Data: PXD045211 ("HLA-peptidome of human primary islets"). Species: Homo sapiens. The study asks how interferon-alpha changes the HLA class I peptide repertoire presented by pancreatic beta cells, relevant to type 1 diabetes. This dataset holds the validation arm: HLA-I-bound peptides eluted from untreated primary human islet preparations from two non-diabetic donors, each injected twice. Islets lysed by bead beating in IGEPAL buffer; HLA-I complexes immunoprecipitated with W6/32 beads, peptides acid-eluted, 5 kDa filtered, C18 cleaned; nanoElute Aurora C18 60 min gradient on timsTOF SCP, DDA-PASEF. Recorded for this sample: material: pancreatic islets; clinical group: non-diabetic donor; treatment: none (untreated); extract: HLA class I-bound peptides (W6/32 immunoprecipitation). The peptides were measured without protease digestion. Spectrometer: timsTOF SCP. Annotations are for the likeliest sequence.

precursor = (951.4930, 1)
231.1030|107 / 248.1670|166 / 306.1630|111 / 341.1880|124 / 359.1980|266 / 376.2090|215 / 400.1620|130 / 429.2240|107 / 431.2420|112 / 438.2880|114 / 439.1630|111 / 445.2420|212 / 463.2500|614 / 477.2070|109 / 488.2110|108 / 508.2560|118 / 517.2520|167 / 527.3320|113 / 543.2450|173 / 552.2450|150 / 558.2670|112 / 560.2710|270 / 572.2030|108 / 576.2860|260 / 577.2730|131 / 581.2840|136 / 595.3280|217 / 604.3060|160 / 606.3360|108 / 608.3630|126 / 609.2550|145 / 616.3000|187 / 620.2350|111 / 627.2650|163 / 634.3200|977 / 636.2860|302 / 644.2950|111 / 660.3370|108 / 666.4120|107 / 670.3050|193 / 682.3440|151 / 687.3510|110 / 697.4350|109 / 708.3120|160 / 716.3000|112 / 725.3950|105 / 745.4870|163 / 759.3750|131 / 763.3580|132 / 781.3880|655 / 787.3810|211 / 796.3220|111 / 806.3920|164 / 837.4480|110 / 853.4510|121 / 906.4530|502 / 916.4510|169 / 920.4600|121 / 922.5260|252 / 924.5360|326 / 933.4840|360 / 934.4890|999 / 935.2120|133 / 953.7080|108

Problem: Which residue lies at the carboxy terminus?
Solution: K, lysine.

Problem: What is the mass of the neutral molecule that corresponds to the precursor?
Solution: First m/z − 1.00728, then × 1: 950.486 Da.

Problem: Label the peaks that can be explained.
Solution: 248.17 = y2 +TK, 376.21 = y3 +Q, 463.25 = y4 +S, 577.27 = y5 +N, 634.32 = y6 +G, 781.39 = y7 +F, 576.29 = b6, 445.24 = y4-H2O, 560.27 = y5-NH3, 616.30 = y6-H2O, 763.36 = y7-H2O, 558.27 = b6-H2O, 787.38 = b8-H2O, 933.48 = prec-H2O, 934.49 = prec-NH3

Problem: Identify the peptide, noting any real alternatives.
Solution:
* GLFGNSQTK [secure, 99%]

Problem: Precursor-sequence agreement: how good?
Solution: The calculated m/z comes out at 951.4894, for an error of +3.8 ppm.

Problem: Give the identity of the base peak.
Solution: At m/z 934.4890 the ion is prec-NH3, which denotes the whole peptide after loss of ammonia.

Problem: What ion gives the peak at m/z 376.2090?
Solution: The peak at m/z 376.2090 comes from y3, that is, the last 3 residues (QTK), charge 1+.